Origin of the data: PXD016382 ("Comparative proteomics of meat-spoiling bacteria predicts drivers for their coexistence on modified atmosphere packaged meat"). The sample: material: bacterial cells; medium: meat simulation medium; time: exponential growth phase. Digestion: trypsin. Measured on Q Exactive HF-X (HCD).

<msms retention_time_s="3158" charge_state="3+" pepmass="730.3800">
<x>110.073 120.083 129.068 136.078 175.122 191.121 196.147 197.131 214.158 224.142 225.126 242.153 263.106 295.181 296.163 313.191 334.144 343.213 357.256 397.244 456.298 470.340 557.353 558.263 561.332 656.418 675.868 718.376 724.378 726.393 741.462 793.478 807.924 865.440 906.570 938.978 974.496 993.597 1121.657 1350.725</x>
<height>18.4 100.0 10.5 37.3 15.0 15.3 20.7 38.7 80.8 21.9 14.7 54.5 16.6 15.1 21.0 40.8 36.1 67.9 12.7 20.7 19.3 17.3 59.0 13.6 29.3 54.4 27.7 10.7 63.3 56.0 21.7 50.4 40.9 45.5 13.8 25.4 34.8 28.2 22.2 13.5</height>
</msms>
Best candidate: QLAFDYTNDGASLHVTLPAR
Confidence: 99%
Formula: C97H149N27O31
Theoretical neutral mass: 2188.0913 Da
Error: +12.3 ppm
Bonds covered: 15 of 19
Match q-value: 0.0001
From protein: Phenylalanine--tRNA ligase beta subunit (pheT, A0A9Q3SVY7)
Residues: 452-471
Species: Leuconostoc gasicomitatum
Residues whose order the peaks leave open: Q1-L2, N8-D9, G10-A11, P18-A19
Peaks accounted for: 175.12 = y1; 343.21 = y3; 456.30 = y4; 557.35 = y5; 656.42 = y6; 793.48 = y7; 397.24 = y7 2+; 906.57 = y8; 993.60 = y9; 1121.66 = y11; 561.33 = y11 2+; 1350.73 = y13; 675.87 = y13 2+; 726.39 = y14 2+; 807.92 = y15 2+; 865.44 = y16 2+; 938.98 = y17 2+; 974.50 = y18 2+; 242.15 = b2; 313.19 = b3; 224.14 = b2-H2O; 225.13 = b2-NH3; 295.18 = b3-H2O; 296.16 = b3-NH3; 558.26 = b5-NH3; 214.16 = a2; 724.38 = precursor-H2O 3+; 129.07 = internal GA; 263.11 = internal FD; 334.14 = internal AFD; 110.07 = H immonium; 120.08 = F immonium; 136.08 = Y immonium